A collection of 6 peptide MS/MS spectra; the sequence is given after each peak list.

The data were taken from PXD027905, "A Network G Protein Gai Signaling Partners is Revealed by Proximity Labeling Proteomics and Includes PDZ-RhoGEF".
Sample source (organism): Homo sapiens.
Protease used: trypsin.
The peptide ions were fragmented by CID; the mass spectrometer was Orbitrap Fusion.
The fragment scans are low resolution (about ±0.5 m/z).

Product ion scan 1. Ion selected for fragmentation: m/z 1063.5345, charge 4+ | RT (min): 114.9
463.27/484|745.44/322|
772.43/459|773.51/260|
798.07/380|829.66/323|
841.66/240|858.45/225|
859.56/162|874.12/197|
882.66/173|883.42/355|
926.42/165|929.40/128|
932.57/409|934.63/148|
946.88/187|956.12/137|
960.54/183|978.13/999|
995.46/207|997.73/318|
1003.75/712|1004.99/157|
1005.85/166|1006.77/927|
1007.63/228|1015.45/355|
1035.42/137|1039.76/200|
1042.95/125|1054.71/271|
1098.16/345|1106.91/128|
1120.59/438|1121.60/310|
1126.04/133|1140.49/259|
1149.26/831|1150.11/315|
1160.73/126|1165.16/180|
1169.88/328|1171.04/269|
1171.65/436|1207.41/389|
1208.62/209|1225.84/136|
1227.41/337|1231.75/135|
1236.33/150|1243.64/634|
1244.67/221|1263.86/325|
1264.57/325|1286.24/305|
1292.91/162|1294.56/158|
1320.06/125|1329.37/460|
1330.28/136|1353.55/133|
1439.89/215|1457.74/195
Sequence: (tmt)-EAEADLSFDSYHSTQTDLGPSLGK(tmt)PGETSPPDSK(tmt)
Probability correct: 0.99
Peak labels: 978.13 = y15++ | 1006.77 = y16++ or b16++ | 1149.26 = b19++ | 1003.75 = b24+++ | 1243.64 = y10 | 463.27 = y2 | 1329.37 = y22++ | 772.43 = y5 | 1120.59 = y18++ or b18++ | 1207.41 = b9 | 798.07 = b12++ | 1098.16 = b27+++ | 1169.88 = y29+++ | 1263.86 = b32+++ | 829.66 = y12++ | 745.44 = b5 | 773.51 = y5 isotope | 1140.49 = b19-NH3++ or b19-H2O++ | 841.66 = b13++ | 858.45 = b6 | 1244.67 = y10 isotope | 1457.74 = b11 | 960.54 = y7 | 1294.56 = b10 | 956.12 = b15++ | 1160.73 = b29+++

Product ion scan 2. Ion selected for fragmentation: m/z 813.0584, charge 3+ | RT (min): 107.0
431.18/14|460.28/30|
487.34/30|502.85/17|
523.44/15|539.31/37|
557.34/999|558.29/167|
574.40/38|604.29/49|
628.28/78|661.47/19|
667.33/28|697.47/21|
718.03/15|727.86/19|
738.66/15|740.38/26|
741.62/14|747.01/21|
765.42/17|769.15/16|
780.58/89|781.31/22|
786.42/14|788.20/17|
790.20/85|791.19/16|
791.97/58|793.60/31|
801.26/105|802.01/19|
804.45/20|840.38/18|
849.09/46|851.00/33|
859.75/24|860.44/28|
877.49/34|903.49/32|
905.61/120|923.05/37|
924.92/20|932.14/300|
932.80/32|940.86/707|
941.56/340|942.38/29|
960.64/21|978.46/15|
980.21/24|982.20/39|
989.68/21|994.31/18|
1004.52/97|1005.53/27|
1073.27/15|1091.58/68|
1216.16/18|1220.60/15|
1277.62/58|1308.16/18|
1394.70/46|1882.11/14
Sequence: (tmt)-GSLSSGGQTSWDSGC(cam)LAPPSTR
Probability correct: 0.99
Peak labels: 557.34 = y5 | 940.86 = b17++ | 932.14 = b17-H2O++ or y18++ | 558.29 = y5 isotope | 905.61 = b16++ | 1004.52 = b9 | 628.28 = y6 | 1091.58 = b10 | 1277.62 = b11 | 849.09 = b15++ | 574.40 = b4 | 539.31 = y5-H2O | 903.49 = b8 | 487.34 = b3 | 460.28 = y4 | 860.44 = y16++ | 1005.53 = b9 isotope | 740.38 = b13++ | 989.68 = b18++

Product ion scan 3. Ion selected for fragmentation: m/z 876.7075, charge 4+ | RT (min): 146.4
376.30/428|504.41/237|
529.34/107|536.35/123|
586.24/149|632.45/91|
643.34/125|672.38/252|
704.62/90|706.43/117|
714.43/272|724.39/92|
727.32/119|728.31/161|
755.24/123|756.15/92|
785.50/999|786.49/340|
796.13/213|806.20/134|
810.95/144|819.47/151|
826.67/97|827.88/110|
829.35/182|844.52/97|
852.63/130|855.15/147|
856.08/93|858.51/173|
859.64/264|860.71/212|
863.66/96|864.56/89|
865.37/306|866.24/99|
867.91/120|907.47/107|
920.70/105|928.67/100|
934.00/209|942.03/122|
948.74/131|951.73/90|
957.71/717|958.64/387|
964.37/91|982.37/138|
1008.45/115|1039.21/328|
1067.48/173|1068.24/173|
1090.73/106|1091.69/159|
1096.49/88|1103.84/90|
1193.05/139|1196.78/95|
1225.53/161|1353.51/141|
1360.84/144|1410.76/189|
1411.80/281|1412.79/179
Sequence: (tmt)-NTNILPTEEEGYPLLSAEIEEIEDAQK(tmt)
Probability correct: 0.90
Peak labels: 785.50 = b5 | 957.71 = y15++ or b15++ | 376.30 = y1 | 786.49 = b5 isotope | 1039.21 = y16++ | 672.38 = b4 | 504.41 = y2 | 796.13 = y12++ or b12++ | 1410.76 = b11-NH3 | 819.47 = y5 | 948.74 = b15-H2O++ or y15-H2O++ | 852.63 = y13++ | 844.52 = b13++ | 1196.78 = y19++

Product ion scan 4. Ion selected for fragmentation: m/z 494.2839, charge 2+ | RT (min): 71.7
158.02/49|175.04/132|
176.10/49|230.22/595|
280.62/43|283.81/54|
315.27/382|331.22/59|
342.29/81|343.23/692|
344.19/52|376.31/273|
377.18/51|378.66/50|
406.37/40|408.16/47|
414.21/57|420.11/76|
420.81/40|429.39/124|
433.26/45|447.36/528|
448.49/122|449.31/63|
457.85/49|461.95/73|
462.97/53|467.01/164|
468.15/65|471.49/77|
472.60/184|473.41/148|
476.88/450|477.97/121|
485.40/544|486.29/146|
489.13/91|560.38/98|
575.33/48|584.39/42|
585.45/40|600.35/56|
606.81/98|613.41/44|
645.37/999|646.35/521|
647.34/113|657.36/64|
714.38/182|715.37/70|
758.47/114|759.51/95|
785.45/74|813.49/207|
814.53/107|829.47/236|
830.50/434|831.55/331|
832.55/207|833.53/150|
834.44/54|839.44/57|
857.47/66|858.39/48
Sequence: (tmt)-LPC(cam)GGVR
Probability correct: 0.85
Lower-ranked matches: another sequence or form (confidence 0.15)
Peak labels: 645.37 = y6 | 343.23 = b1 | 485.40 = precursor-H2O++ | 646.35 = y6 isotope | 315.27 = a1 | 813.49 = b6 | 714.38 = b5 | 175.04 = y1 | 814.53 = b6 isotope | 785.45 = a6 | 715.37 = b5 isotope | 657.36 = b4 | 331.22 = y3 | 600.35 = b3 | 158.02 = y1-NH3

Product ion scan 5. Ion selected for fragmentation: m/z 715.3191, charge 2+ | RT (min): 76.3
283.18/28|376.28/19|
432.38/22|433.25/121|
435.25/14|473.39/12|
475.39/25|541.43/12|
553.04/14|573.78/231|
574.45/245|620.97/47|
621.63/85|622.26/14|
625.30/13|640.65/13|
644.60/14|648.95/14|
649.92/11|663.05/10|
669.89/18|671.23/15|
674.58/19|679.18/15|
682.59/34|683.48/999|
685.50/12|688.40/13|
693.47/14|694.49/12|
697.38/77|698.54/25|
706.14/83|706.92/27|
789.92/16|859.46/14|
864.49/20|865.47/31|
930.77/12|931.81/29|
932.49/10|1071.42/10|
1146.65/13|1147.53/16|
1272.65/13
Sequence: (tmt)-ELSM(ox)C(cam)EMER
Probability correct: 0.90
Peak labels: nothing assigned

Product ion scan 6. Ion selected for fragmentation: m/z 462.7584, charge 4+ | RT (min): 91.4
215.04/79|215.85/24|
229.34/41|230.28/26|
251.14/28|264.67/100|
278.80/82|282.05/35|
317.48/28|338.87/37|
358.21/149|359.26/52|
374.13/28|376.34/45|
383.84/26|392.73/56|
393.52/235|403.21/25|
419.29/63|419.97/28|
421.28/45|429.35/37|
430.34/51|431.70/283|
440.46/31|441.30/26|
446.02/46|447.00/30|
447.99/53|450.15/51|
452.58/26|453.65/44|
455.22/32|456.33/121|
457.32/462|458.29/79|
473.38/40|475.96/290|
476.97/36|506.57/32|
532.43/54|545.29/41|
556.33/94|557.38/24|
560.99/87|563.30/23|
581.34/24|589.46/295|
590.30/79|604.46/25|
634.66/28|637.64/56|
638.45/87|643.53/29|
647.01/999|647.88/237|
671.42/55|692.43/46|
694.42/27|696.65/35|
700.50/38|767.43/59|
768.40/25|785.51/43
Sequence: (tmt)-QVVDGGIIHHISGMR
Probability correct: 0.99
Peak labels: 647.01 = y12++ | 457.32 = b2 | 589.46 = y11++ | 475.96 = y8++ | 431.70 = y12+++ | 393.52 = y11+++ or b6++ | 358.21 = b1 | 556.33 = b3 | 560.99 = y10++ | 278.80 = b3++ | 458.29 = b2 isotope | 671.42 = b4 | 359.26 = b1 isotope | 785.51 = b6 | 557.38 = b3 isotope | 563.30 = y5